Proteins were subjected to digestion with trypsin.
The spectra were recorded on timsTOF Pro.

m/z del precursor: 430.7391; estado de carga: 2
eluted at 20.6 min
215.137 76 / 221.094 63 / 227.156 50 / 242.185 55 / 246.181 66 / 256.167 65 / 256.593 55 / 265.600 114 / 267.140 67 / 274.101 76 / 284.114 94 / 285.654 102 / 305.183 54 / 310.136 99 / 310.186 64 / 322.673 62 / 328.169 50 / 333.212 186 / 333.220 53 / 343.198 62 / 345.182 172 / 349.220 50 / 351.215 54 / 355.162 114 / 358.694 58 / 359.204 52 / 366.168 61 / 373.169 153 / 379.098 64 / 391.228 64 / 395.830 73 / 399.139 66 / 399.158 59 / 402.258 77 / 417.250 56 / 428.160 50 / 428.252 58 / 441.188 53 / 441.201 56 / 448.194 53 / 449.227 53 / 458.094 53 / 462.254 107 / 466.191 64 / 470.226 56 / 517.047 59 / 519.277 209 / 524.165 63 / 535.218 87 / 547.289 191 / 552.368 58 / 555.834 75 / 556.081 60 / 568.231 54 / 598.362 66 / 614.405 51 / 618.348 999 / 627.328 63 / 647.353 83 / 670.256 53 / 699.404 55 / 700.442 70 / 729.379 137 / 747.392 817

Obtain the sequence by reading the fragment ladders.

The precursor ion at m/z 430.7391 carries charge 2+, so its neutral mass is 859.464 Da.

The y-ion series, read from the C-terminus, with a start of 19.018 (water plus a proton):
y2 246.181: +227.163 = a gap that could be K + V
y3 333.212: +87.031 = S
y4 462.254: +129.042 = E
y5 519.277: +57.023 = G
y6 618.348: +99.071 = V
y7 747.392: +129.044 = E
Between the last y ion and the whole peptide (MH+): 113.08 = L/I

From these steps alone: LEVGES<gap 227.163>. L = Leu or Ile.

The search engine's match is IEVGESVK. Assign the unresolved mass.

VK weighs 227.163, for the gap of 227.163.
Its calculated mass is 859.465 Da, and the precursor gives 859.464.

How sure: very high, 99%
Peak identities: a_2 215.14; y_2 246.18; internal GES 274.10; y_3 333.21; internal VGES 373.17; y_4 462.25; y_5 519.28; y_6 618.35; y_7-H2O 729.38; y_7 747.39